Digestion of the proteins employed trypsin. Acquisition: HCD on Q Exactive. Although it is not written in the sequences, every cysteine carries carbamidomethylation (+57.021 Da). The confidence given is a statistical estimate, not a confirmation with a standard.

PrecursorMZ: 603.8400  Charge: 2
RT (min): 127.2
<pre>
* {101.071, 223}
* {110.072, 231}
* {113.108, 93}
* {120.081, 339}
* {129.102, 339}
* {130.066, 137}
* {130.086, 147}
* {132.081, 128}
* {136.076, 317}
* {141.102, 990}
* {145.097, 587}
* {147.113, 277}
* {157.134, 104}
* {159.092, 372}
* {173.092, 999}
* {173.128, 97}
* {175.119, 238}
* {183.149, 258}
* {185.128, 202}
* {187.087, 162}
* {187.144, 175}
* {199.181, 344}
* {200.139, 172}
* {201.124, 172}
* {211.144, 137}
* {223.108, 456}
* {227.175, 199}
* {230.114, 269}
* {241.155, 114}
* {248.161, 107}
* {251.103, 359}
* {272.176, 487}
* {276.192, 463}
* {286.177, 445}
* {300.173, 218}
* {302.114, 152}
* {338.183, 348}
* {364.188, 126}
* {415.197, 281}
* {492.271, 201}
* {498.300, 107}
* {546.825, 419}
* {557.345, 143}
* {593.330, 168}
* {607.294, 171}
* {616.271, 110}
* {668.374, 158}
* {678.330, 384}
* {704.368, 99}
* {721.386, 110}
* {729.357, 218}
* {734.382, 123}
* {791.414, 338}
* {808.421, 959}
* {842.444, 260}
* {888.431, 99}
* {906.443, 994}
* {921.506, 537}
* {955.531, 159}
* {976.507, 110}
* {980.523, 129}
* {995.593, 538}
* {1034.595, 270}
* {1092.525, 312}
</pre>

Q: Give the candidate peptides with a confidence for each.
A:
#1 TALLSQFEAVK	0.99

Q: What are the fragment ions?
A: b2+ = 173.092, y7+ = 808.421, a2+ = 145.097, y8+ = 921.506, b3+ = 286.177, imm F = 120.081, y1-H2O+ = 129.102, y1+ = 147.113, y9+ = 1034.595, imm Q = 101.071, y5+ = 593.330, y1-NH3+ = 130.086, y6+ = 721.386, y6-NH3+ = 704.368

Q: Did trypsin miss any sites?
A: The peptide contains none.

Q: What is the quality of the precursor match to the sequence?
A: theoretical_mz=603.8401; error=-0.1 ppm.

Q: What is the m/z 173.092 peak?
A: For m/z 173.092, the assignment is b2+: the first 2 residues (TA), charge 1+.